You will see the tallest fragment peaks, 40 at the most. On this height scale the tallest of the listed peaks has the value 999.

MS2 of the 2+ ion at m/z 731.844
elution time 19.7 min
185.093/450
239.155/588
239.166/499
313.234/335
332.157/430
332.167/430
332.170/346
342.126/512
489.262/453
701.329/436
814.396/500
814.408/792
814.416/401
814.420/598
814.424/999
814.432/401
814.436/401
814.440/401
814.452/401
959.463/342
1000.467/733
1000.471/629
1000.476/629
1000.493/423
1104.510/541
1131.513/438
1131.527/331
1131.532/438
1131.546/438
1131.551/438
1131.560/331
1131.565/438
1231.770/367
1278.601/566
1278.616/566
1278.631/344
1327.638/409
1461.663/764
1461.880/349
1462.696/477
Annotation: 701.329 y6; 814.408 y7 +I; 1000.471 y9 +AD; 1131.513 y10 +M; 1278.601 y11 +F; 185.093 b2 +SP; 332.157 b3 +F; 1104.510 b10; 342.126 y3-17
Candidate: SPFMADIRDAPQD
Confidence: 0.99
Modifications: none | Chemical formula: C62H95N17O22S | Share of listed intensity explained: 25% | Bond coverage: 6 of 12 | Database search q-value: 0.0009 | Source protein: Filamin-A (FLNA, P21333) | Position in protein: 657-669 | Precursor neutral mass: 1461.673 Da | Stretches of unproven order: S1-P2, A5-D6, R8-A10, P11-D13

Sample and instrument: The sample was obtained from Homo sapiens. No enzymatic digestion preceded the measurement of these peptides. The instrument used was TripleTOF 5600.